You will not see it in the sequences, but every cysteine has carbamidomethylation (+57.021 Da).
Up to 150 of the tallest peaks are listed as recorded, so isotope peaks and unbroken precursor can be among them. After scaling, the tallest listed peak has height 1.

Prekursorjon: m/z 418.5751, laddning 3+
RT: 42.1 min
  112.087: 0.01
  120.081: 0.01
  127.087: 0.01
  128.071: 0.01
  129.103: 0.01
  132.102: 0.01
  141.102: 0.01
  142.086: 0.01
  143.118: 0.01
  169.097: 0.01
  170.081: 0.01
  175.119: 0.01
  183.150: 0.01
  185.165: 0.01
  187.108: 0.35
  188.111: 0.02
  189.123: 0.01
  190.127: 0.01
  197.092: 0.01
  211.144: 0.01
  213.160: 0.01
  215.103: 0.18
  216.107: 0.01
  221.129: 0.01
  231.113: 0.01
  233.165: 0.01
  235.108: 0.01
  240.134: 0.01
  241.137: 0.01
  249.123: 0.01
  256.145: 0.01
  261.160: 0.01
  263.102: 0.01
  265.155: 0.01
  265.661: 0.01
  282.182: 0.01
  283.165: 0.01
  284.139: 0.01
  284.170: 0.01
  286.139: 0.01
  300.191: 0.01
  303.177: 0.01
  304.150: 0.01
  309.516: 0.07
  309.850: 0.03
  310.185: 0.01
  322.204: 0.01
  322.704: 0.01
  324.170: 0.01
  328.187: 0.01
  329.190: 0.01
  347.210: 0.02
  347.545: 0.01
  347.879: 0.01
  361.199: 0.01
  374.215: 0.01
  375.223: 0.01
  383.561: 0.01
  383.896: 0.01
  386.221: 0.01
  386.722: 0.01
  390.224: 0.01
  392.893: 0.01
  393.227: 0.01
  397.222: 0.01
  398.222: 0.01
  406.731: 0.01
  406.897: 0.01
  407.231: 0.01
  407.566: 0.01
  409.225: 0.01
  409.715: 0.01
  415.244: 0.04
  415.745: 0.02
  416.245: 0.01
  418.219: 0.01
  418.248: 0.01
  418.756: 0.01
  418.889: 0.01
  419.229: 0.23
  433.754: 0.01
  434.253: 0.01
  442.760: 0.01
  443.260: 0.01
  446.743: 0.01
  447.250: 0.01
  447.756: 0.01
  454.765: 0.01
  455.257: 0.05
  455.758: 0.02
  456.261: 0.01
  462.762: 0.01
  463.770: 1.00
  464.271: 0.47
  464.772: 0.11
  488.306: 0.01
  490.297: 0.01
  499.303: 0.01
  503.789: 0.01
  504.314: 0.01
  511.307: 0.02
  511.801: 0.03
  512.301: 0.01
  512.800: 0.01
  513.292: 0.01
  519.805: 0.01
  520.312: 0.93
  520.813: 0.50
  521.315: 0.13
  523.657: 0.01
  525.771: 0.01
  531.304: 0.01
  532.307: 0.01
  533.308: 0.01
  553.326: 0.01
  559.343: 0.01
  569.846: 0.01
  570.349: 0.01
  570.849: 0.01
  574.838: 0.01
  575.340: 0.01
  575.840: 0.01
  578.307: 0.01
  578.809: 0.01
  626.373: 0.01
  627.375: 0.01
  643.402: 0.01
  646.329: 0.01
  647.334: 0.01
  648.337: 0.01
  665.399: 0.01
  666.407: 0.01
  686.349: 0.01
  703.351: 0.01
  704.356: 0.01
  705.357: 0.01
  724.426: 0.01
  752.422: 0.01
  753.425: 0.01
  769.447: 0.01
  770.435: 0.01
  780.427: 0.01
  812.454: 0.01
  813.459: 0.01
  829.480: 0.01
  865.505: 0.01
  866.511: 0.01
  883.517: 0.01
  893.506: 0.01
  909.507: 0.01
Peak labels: 175.119 [y1 +R], 303.177 [y2 +Q], 374.215 [y3 +A], 265.661 [y4^2 +R], 643.402 [y5 +L], 322.204 [y5^2], 829.480 [y6 +W], 415.244 [y6^2], 463.770 [y7^2 +P], 309.516 [y7^3], 520.312 [y8^2 +L], 347.210 [y8^3], 569.846 [y9^2 +V], 215.103 [b2 +DV], 328.187 [b3 +L], 513.292 [y4-NH3], 626.373 [y5-NH3], 812.454 [y6-NH3], 406.731 [y6-NH3^2], 909.507 [y7-NH3], 455.257 [y7-NH3^2], 511.801 [y8-NH3^2], 197.092 [b2-H2O], 407.231 [b4-H2O], 187.108 [a2], 300.191 [a3], 183.150 [int(LP-CO)], 185.165 [int(VL-CO)], 211.144 [int(LP)], 213.160 [int(VL)], 256.145 [int(PW-CO)], 284.139 [int(PW)], 397.222 [int(LPW)], 553.326 [int(PWLR)], 752.422 [int(PWLRAQ)], 112.087 [imm. R-NH3], 188.111 [a2 M+1], 216.107 [b2 M+1], 309.850 [y7^3 M+1], 310.185 [y7^3 M+2], 322.704 [y5^2 M+1], 329.190 [b3 M+1], 347.545 [y8^3 M+1], 347.879 [y8^3 M+2], 398.222 [int(LPW) M+1], 415.745 [y6^2 M+1], 416.245 [y6^2 M+2], 455.758 [y7-NH3^2 M+1], 456.261 [y7-NH3^2 M+2], 464.271 [y7^2 M+1], 464.772 [y7^2 M+2], 512.301 [y8-NH3^2 M+1], 512.800 [y8-NH3^2 M+2], 520.813 [y8^2 M+1], 521.315 [y8^2 M+2], 570.349 [y9^2 M+1], 570.849 [y9^2 M+2], 627.375 [y5-NH3 M+1], 753.425 [int(PWLRAQ) M+1], 813.459 [y6-NH3 M+1]
Putative IDs:
#1 DVLPWLRAQR - 90%
Elemental formula: C57H92N18O14
Calculated monoisotopic mass: 1252.7040 Da
Mass error: -0.5 ppm
Backbone bonds with an ion: 9 of 9

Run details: Experimental condition: run type: standard. The method of fragmentation was HCD. The peptides are synthetic standards.